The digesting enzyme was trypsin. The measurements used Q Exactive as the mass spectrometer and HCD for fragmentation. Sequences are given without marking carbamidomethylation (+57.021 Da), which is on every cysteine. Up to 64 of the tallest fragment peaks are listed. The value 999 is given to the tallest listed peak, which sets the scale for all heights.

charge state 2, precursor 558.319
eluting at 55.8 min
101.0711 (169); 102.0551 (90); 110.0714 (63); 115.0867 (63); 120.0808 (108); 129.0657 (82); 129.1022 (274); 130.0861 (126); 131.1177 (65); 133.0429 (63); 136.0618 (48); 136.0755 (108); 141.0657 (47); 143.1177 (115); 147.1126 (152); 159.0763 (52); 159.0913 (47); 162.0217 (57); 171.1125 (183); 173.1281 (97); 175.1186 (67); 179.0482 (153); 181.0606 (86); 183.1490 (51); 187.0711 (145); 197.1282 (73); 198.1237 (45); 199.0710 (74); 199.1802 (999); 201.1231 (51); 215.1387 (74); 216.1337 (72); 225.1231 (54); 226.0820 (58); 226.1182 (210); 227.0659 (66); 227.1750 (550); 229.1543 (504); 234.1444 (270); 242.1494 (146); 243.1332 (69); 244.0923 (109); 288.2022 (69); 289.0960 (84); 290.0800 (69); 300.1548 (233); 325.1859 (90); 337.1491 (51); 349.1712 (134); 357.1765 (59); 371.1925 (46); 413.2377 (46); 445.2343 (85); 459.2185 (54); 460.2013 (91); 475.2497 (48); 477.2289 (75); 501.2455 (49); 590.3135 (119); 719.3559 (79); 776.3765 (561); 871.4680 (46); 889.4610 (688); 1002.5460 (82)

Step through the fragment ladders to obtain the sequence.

Given a precursor m/z of 558.319 and a charge of 2+, the neutral mass equals 1114.623 Da.

y ions, from the C-terminus, starting at water plus a proton (19.018):
y1 147.1126: +128.0948 = K
y2 234.1444: +87.0318 = S
y3 349.1712: +115.0268 = D
y4 477.2289: +128.0577 = Q
y5 590.3135: +113.0846 = L/I
y6 719.3559: +129.0424 = E
y7 776.3765: +57.0206 = G
y8 889.4610: +113.0845 = L/I
y9 1002.5460: +113.0850 = L/I
The last y ion falls 113.08 short of MH+, which corresponds to L/I

Matched to ILIGELQDSK, 1114.623 Da calc. Note that the steps do not separate L from I.

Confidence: 0.99
Peaks accounted for: 147.1126 (y1); 234.1444 (y2); 349.1712 (y3); 477.2289 (y4); 590.3135 (y5); 719.3559 (y6); 776.3765 (y7); 889.4610 (y8); 445.2343 (y8^2); 1002.5460 (y9); 227.1750 (b2); 129.1022 (y1-H2O); 130.0861 (y1-NH3); 216.1337 (y2-H2O); 459.2185 (y4-H2O); 460.2013 (y4-NH3); 199.1802 (a2); 143.1177 (internal IG-CO); 159.0763 (internal GE-CO); 171.1125 (internal IG); 187.0711 (internal GE); 215.1387 (internal EL-CO); 225.1231 (internal EL-H2O); 242.1494 (internal LQ); 243.1332 (internal EL); 244.0923 (internal QD); 300.1548 (internal IGE); 357.1765 (internal LQD); 371.1925 (internal ELQ); 413.2377 (internal LIGE); 101.0711 (immonium Q); 102.0551 (immonium E)